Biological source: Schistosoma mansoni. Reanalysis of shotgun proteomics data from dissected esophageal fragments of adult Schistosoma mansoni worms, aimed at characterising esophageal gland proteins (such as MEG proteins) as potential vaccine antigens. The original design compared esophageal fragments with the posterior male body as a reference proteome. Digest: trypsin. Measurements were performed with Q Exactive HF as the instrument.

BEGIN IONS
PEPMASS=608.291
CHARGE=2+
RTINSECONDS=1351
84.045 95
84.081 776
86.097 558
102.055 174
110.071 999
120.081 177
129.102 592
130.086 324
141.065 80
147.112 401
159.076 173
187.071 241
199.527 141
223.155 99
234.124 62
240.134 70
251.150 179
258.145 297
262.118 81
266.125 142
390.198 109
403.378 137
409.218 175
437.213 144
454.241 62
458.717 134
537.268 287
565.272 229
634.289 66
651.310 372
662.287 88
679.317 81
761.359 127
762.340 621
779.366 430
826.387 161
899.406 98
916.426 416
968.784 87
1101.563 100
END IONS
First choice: GELHQNFNEK
Reliability: firm, 99%
Runners-up: nothing close
Modified residues: none; Monoisotopic mass: 1214.5680 Da; Intensity explained: 93%; Bonds covered: 7 of 9; Observed mass: 1214.567 Da; Order not fixed by the main ion series: G1-E2, N8-E9
Fragment assignments:
84.05,immonium E-H2O
84.08,immonium K-NH3
86.10,immonium L/I
102.06,immonium E
110.07,immonium H
120.08,immonium F
129.10,y1-H2O
130.09,y1-NH3
147.11,y1
159.08,a2
187.07,b2
223.16,int(LH-CO)
234.12,int(NF-CO)
251.15,int(LH)
258.15,y2-H2O
262.12,int(NF)
266.13,int(HQ)
390.20,y3
409.22,a4
437.21,b4
458.72,y7++
537.27,y4
565.27,b5
634.29,y5-NH3
651.31,y5
662.29,b6-NH3
679.32,b6
761.36,y6-H2O
762.34,y6-NH3
779.37,y6
826.39,b7
899.41,y7-NH3
916.43,y7